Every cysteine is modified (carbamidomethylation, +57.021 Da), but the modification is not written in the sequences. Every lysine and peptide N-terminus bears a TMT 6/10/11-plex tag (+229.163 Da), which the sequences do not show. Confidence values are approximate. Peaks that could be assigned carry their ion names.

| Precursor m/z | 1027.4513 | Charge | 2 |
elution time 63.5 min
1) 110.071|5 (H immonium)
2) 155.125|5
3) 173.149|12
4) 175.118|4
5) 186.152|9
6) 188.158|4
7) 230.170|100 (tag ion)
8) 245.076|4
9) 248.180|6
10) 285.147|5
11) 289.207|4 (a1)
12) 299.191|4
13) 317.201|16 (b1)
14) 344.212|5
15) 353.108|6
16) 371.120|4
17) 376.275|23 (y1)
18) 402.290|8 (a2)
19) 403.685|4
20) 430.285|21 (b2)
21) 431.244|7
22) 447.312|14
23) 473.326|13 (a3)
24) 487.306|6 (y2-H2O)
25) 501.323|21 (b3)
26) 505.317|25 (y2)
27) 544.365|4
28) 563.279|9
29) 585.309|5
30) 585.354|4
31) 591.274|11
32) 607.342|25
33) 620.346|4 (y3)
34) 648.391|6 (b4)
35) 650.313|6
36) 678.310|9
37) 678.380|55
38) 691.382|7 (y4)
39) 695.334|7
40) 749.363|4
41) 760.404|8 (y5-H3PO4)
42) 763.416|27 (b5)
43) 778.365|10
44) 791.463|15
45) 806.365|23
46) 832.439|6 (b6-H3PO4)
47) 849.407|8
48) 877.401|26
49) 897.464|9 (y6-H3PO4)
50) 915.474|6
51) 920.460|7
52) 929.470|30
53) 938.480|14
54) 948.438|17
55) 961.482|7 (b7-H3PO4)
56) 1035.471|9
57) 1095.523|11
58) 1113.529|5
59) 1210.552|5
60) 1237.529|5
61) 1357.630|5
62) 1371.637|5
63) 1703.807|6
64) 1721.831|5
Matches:
  SLAFDS[Phospho]EHS[Phospho]ADEK, probability 0.99
Elemental formula: C76[13C]8H132N18[15N]2O35P2
Calculated mass: 2052.8848 Da
Precursor error: +1.6 ppm
Explained intensity: 41%
Bond coverage: 9 of 12
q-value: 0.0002
From protein: Histone-lysine N-methyltransferase, H3 lysine-36 specific (NSD1, Q96L73)
Position in protein: 478-490
Species: Homo sapiens
Observed mass: 2052.888 Da

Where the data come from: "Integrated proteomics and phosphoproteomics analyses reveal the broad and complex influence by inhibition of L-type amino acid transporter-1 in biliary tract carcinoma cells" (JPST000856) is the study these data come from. Sample source (organism): Homo sapiens. Sample details: strain: HuCCT1; material: biliary tract cancer cells; extract: IMAC phosphopeptide enrichment. For digestion, trypsin was used. Instrument for these spectra: Q Exactive.